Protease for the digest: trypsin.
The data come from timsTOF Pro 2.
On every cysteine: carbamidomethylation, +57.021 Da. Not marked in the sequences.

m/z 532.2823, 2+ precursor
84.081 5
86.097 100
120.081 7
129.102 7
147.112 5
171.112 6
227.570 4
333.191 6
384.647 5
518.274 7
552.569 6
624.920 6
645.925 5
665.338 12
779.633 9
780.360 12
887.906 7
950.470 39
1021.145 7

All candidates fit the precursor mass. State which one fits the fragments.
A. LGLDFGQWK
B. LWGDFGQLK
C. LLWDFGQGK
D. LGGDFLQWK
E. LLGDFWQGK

A, LGLDFGQWK. Count the b and y ions that match: 7 for A, 2 for B, 2 for C, 4 for D and 5 for E.

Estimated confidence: almost certain
Assignments: [(86.097, "imm L/I"), (950.470, "y8"), (780.360, "y6"), (665.338, "y5"), (129.102, "y1-H2O"), (518.274, "y4"), (120.081, "imm F"), (333.191, "y2"), (171.112, "b2"), (84.081, "imm K-NH3"), (147.112, "y1")]